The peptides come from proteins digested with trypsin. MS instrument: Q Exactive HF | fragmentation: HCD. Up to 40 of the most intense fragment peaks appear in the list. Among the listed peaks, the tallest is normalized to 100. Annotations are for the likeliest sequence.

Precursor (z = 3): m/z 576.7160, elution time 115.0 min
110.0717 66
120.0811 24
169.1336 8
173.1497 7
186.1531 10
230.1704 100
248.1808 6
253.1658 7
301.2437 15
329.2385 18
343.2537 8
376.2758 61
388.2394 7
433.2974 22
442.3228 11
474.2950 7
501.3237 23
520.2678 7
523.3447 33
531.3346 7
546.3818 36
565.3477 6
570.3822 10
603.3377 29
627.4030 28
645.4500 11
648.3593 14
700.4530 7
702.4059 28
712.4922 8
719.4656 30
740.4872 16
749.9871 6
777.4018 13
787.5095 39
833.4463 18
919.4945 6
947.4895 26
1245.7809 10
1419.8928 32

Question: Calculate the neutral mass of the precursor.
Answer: Applying (m/z − 1.00728) × 3 yields 1727.126 Da.

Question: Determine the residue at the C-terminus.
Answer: K = lysine.

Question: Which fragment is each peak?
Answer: {"y1 +K[TMT6plex]": 376.2758, "y2 +F": 523.3447, "y4 +PV": 719.4656, "y10(2+)": 700.4530, "b1 +[TMT6plex]-V": 329.2385, "b2 +L": 442.3228, "b3 +Q": 570.3822, "b4 +G": 627.4030, "b5 +L": 740.4872, "a1": 301.2437, "a5": 712.4922, "imm. F": 120.0811, "cleaved tag": 230.1704}

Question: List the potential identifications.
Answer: [TMT6plex]-VLQGLLRPVFK[TMT6plex], secure
Probable second peptide in the scan: [TMT6plex]-LMEVMNHVLGK[TMT6plex] (3+), giving y2 433.2974, b2 474.2950, y3 546.3818, b3 603.3377, y4 645.4500, b4 702.4059, b5 833.4463, b6 947.4895